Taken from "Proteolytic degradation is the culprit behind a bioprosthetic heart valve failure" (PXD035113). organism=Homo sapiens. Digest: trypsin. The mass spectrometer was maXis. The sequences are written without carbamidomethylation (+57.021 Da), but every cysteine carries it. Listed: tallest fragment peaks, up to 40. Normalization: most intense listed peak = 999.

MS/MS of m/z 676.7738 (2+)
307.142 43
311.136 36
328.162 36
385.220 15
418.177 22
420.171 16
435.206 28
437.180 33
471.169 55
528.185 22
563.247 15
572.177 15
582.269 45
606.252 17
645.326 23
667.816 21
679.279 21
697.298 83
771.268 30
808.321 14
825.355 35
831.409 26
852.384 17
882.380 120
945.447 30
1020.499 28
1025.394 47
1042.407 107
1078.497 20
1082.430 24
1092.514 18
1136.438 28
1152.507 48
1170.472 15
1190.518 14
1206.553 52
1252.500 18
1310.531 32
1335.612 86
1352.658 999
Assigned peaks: 882.380 (y7+), 1042.407 (y8+), 697.298 (y5+), 471.169 (b4+), 1025.394 (y8-NH3+), 582.269 (y4+), 307.142 (y2+), 311.136 (b3+), 825.355 (y6+), 771.268 (b7+), 435.206 (y3+), 418.177 (y3-NH3+), 528.185 (b5+), 679.279 (y5-H2O+), 1170.472 (y9+), 808.321 (y6-NH3+)
Match: [Gln->pyro-Glu]-QAQCGQDFQCK, 0.99
Chemical formula: C54H81N17O20S2
Share of listed intensity explained: 31%
Bond coverage: 8 of 10
Taxon: Homo sapiens
Neutral mass: 1351.533 Da
Order not fixed by the main ion series: Q1-A2, C10-K11
Apparently also in the isolation window: RVEPYGENFNK, 2+, precursor 676.83. Ions: 385.220 (b3+), 945.447 (b8+), 1092.514 (b9+), 1206.553 (b10+)